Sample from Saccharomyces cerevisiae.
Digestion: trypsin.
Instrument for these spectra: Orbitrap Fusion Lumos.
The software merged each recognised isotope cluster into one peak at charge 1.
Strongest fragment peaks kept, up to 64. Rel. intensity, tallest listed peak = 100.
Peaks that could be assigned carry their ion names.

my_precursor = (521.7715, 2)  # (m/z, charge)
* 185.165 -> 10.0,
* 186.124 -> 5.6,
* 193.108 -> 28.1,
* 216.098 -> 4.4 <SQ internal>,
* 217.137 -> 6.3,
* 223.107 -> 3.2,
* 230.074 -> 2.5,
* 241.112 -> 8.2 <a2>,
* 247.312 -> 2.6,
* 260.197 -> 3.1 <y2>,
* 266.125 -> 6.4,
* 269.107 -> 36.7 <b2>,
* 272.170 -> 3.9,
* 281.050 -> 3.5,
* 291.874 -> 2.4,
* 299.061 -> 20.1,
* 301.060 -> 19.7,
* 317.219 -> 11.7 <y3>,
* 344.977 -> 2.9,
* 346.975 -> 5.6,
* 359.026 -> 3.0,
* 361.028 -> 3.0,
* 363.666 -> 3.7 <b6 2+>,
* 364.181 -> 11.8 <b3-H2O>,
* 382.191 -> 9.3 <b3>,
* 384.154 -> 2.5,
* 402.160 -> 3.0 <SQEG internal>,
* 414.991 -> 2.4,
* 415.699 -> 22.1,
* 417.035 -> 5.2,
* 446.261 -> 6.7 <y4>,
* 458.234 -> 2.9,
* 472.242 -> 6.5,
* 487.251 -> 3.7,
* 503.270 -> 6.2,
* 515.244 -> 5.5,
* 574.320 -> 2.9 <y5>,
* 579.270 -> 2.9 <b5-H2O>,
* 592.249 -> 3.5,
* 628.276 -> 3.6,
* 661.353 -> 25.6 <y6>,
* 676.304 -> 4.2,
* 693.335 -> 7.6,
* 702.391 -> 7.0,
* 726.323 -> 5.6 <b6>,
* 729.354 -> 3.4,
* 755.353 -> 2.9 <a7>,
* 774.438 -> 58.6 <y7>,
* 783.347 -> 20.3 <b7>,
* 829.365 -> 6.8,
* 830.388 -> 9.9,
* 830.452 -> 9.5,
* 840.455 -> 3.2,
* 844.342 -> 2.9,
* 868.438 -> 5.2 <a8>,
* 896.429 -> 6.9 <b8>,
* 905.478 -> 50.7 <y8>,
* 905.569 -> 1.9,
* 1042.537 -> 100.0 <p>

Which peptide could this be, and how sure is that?
HMISQEGIK
Estimated confidence: 99%

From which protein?
SWI/SNF chromatin-remodeling complex subunit SWI1 (SWI1, P09547), residues 491 to 499.

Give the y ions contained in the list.
y2, y3, y4, y5, y6, y7 and y8.

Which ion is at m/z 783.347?
Peak m/z 783.347 -> b7: the first 7 residues (HMISQEG), charge 1+.